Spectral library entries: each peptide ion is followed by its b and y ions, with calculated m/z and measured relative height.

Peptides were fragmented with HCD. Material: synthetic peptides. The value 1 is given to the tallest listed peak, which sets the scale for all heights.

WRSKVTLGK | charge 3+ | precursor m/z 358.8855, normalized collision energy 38
204.134, 1.00 (y2) / 558.315, 0.41 (b4) / 147.113, 0.28 (y1) / 317.218, 0.25 (y3)
343.188, 0.19 (b2) / 418.266, 0.19 (y4) / 430.220, 0.11 (b3) / 329.195, 0.06 (b5++)
517.334, 0.02 (y5) / 657.383, 0.01 (b5)

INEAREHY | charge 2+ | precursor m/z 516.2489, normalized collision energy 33
918.406, 1.00 (y7) / 804.363, 0.51 (y6) / 459.707, 0.43 (y7++) / 675.321, 0.34 (y5)
228.134, 0.22 (b2) / 713.358, 0.22 (b6) / 425.712, 0.18 (b7++) / 850.417, 0.16 (b7)
319.140, 0.12 (y2) / 182.081, 0.08 (y1) / 604.284, 0.06 (y4) / 584.315, 0.05 (b5)
402.685, 0.04 (y6++)

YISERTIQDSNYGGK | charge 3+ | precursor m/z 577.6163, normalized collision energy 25
727.847, 1.00 (y13++) / 784.389, 0.09 (y14++) / 277.155, 0.08 (b2) / 740.321, 0.03 (y7)
625.294, 0.02 (y6) / 684.331, 0.02 (y12++) / 868.380, 0.02 (y8) / 619.810, 0.01 (y11++)

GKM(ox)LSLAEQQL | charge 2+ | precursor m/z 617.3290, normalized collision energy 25
974.498, 1.00 (b9) / 551.782, 0.94 (b10++) / 646.359, 0.92 (b6) / 717.396, 0.92 (b7)
846.439, 0.88 (b8) / 260.160, 0.81 (y2) / 446.243, 0.73 (b4) / 487.752, 0.55 (b9++)
533.275, 0.46 (b5) / 588.299, 0.38 (y5) / 388.219, 0.33 (y3) / 788.415, 0.26 (y7)
701.383, 0.25 (y6) / 517.262, 0.22 (y4) / 186.124, 0.21 (b2) / 423.723, 0.21 (b8++)
1102.556, 0.17 (b10) / 132.102, 0.12 (y1) / 333.159, 0.10 (b3) / 1048.534, 0.09 (y9)
901.499, 0.05 (y8) / 359.202, 0.02 (b7++)

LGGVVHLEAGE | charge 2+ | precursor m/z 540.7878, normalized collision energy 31
148.060, 1.00 (y1) / 205.082, 0.69 (y2) / 967.484, 0.60 (y10) / 171.113, 0.37 (b2)
805.457, 0.31 (b8) / 563.330, 0.30 (b6) / 876.494, 0.29 (b9) / 910.463, 0.26 (y9)
754.373, 0.21 (y7) / 228.134, 0.19 (b3) / 655.305, 0.19 (y6) / 933.515, 0.19 (b10)
276.119, 0.17 (y3) / 676.414, 0.17 (b7) / 327.203, 0.10 (b4) / 403.232, 0.06 (b8++)
484.246, 0.05 (y10++) / 853.441, 0.05 (y8) / 438.751, 0.04 (b9++) / 518.246, 0.04 (y5)